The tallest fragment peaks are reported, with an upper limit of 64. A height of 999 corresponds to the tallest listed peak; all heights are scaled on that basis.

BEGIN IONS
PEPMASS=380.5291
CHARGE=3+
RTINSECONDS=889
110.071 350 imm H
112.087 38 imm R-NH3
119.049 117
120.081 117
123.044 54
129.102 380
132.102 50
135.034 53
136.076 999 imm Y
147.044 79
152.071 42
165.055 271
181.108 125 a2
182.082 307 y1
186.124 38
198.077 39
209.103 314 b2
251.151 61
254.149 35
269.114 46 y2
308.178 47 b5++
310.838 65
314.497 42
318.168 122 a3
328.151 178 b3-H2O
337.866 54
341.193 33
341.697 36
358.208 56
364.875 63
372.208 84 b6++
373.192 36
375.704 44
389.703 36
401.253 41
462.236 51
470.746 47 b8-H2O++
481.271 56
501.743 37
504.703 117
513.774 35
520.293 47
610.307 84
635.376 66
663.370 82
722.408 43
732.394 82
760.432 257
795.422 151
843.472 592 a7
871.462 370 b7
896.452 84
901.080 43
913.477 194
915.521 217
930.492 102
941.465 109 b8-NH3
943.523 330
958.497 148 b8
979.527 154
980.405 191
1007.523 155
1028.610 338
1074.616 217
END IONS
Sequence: HAHLRQQSY (prob. 0.99)
Mods: none; Formula: C49H74N18O14; Mass error: +2.0 ppm; Intensity explained: 44%; Backbone bonds with an ion: 5 of 8; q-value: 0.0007; Protein: WW domain-containing transcription regulator protein 1 (WWTR1, Q9GZV5); Organism: Homo sapiens

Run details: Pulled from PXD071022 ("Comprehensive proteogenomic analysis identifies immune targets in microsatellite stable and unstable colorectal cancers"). The sample derives from Homo sapiens. The peptides were not produced by a protease digestion step. The spectra were recorded on Orbitrap Ascend.